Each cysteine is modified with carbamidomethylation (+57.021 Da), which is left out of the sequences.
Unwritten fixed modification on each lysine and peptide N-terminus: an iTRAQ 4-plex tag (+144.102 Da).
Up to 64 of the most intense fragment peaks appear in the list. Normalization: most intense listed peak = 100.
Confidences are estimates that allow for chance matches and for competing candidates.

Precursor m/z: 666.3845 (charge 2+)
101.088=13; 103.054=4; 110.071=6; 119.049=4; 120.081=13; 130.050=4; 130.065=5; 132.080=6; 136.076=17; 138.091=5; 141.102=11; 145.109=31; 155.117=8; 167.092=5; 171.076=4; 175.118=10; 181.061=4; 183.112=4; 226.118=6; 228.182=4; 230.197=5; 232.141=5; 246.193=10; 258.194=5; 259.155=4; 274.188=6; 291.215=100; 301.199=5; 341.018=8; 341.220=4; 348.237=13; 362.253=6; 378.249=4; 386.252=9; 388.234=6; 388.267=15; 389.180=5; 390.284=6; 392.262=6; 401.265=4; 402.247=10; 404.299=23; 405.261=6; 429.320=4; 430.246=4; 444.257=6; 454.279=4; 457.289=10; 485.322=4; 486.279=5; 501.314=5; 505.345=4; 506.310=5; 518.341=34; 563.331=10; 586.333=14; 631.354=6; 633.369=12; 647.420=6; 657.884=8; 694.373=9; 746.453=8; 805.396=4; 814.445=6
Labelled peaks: 291.215 is y(1) | 404.299 is y(2) | 518.341 is y(3) | 633.369 is y(4) | 746.453 is y(5) | 258.194 is b(1) | 386.252 is b(2) | 457.289 is b(3) | 586.333 is b(4) | 814.445 is b(6) | 274.188 is y(1)-NH3 | 501.314 is y(3)-NH3 | 230.197 is a(1) | 657.884 is parent-NH3²⁺ | 145.109 is whole tag
Candidate: LQAEIDNIK 90%
Mods: only the fixed ones
Elemental formula: C53[13C]6H102N14[15N]2O18
Monoisotopic mass: 1330.7700 Da
Precursor error: -11.7 ppm
Bonds covered: 8 of 8
Organism: Homo sapiens

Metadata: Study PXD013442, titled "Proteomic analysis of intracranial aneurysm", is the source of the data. The specimen is from Homo sapiens. The sample: material: brain vessel tissue; groups in itraq mix: control and three intracranial aneurysm subgroups (pooled). Proteolysis was carried out with trypsin. Acquisition details: instrument LTQ Orbitrap, fragmentation HCD.